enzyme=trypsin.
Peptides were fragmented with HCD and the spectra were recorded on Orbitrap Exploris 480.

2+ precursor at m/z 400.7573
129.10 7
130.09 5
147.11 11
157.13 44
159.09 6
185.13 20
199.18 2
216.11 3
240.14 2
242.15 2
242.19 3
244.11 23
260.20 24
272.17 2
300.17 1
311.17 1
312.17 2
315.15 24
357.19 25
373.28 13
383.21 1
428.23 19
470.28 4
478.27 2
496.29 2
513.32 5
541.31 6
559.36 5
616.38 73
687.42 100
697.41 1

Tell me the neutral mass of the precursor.
Taking the proton mass 1.00728 off the m/z and then multiplying by 2 gives 799.500 Da.

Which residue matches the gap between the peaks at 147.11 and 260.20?
The spacing of 113.09 matches leucine or isoleucine (L/I), whose residue mass is 113.08.

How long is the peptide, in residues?
7 residues in total.

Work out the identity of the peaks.
mz,ion
147.11,y1
260.20,y2
373.28,y3
559.36,y4
616.38,y5
687.42,y6
185.13,b2
242.15,b3
428.23,b4
541.31,b5
129.10,y1-H2O
130.09,y1-NH3
242.19,y2-H2O
157.13,a2
513.32,a5
216.11,int. GW-CO
244.11,int. GW
272.17,int. WI-CO
300.17,int. WI
315.15,int. AGW
357.19,int. GWI
470.28,int. GWIL
159.09,Imm-W

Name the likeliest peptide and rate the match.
{"LAGWILK": "99%"}

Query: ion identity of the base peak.
The peak at m/z 687.42 is the ion y6, which here means the last 6 residues (AGWILK), charge 1+.

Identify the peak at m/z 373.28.
That's y3 at m/z 373.28, in other words the last 3 residues (ILK), charge 1+.